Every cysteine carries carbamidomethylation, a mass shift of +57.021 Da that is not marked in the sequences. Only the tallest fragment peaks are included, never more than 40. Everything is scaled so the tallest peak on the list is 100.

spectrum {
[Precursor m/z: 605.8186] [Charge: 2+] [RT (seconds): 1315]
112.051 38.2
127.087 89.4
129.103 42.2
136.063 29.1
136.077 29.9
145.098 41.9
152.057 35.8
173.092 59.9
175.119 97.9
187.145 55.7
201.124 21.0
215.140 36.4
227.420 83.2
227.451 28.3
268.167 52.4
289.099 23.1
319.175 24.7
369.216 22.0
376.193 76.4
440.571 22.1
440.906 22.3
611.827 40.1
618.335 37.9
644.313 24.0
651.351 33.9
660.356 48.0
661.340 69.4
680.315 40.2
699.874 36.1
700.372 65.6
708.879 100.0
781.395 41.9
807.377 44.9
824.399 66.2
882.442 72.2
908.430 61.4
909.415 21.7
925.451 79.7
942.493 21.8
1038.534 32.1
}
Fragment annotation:
- y1, 175.119
- y8, 925.451
- y4, 376.193
- y6, 661.340
- y7, 824.399
- y8-NH3, 908.430
- b2, 173.092
- TL-CO internal, 187.145
- b3-H2O, 268.167
- y7-NH3, 807.377
- a2, 145.098
- TL internal, 215.140
- y9, 1038.534
- immonium Y, 136.077
- y3, 319.175
- y6-NH3, 644.313
- b4-H2O, 369.216
Best match: ATLTYNK(carb)GGSR, good, 90%
Chemical formula: C50H83N17O18
Bonds covered: 7 of 10
Protein: UAP56-interacting factor (FYTTD1, Q96QD9)
Position in protein: 303-313
Organism: Homo sapiens
Order taken from the database: A1-T2, N6-K7, G9-S10

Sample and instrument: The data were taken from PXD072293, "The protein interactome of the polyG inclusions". In terms of species, the sample is from Homo sapiens. Proteins were cut into peptides with trypsin. MS/MS on timsTOF Pro, fragmentation by HCD.